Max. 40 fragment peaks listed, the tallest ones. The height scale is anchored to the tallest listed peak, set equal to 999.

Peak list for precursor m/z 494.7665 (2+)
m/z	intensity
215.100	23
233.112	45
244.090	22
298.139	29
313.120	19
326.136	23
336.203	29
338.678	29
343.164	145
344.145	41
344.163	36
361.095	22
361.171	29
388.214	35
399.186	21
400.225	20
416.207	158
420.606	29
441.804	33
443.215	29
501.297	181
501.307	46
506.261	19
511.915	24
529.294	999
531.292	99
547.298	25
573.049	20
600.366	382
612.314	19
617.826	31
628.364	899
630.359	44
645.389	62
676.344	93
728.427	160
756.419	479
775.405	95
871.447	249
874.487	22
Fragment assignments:
233.112 → y2
361.171 → y3
775.405 → y7
416.207 → b4
529.294 → b5
628.364 → b6
756.419 → b7
871.447 → b8
215.100 → y2-H2O
343.164 → y3-H2O
344.145 → y3-NH3
443.215 → y4-NH3
399.186 → b4-NH3
388.214 → a4
501.297 → a5
600.366 → a6
728.427 → a7
Peptide: RGAMLVQDV
How sure: 99%
Mods: none
Precursor mass error: +1.3 ppm
Share of listed intensity explained: 83%
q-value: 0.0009
Protein's organism: Mus musculus

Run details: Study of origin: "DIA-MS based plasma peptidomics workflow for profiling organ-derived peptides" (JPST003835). Source organism: Mus musculus. Experimental condition: material: plasma; extract: endogenous peptide extract. Protease digestion: not performed. Recorded on timsTOF HT.